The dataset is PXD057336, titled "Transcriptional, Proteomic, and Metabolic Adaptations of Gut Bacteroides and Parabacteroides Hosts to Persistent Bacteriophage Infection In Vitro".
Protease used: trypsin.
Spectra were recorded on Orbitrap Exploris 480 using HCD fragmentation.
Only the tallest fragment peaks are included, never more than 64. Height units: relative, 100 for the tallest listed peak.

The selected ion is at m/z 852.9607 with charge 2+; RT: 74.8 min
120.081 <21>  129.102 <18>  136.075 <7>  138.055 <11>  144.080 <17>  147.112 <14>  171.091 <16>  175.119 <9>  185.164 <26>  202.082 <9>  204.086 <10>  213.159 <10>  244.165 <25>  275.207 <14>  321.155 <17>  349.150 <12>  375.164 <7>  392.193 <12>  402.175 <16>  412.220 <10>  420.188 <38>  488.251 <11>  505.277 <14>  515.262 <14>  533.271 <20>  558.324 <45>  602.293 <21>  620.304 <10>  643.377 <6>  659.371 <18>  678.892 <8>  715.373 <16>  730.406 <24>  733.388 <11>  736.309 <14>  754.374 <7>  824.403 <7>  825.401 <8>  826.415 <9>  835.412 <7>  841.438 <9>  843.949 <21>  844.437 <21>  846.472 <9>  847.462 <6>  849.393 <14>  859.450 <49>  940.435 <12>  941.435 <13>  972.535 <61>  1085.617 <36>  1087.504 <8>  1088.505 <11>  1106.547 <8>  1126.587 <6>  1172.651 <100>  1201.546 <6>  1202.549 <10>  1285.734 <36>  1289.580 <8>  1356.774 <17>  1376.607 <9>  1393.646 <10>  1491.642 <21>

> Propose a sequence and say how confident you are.
SGGFALSLIEATPADKK
Match confidence: 0.99
Next best: -

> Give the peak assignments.
m/z 147.112: y1
m/z 275.207: y2
m/z 558.324: y5
m/z 659.371: y6
m/z 730.406: y7
m/z 859.450: y8
m/z 972.535: y9
m/z 1085.617: y10
m/z 1172.651: y11
m/z 1285.734: y12
m/z 643.377: y12(2+)
m/z 1356.774: y13
m/z 678.892: y13(2+)
m/z 202.082: b3
m/z 349.150: b4
m/z 420.188: b5
m/z 533.271: b6
m/z 620.304: b7
m/z 733.388: b8
m/z 846.472: b9
m/z 129.102: y1-H2O
m/z 841.438: y8-H2O
m/z 402.175: b5-H2O
m/z 515.262: b6-H2O
m/z 602.293: b7-H2O
m/z 715.373: b8-H2O
m/z 321.155: a4
m/z 392.193: a5
m/z 505.277: a6
m/z 843.949: parent-H2O(2+)
m/z 412.220: int. PADK
m/z 120.081: immonium F

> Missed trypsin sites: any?
missed=1; after K16.

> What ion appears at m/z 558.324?
The signal at m/z 558.324 is annotated y5: the last 5 residues (PADKK), charge 1+.

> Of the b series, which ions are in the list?
b3, b4, b5, b6, b7, b8 and b9.

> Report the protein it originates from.
Retaining alpha-galactosidase (BILFYP9_03646, A0A6N2WLZ1, Bacteroides intestinalis), residues 696 to 712 (shared; other genes: 6).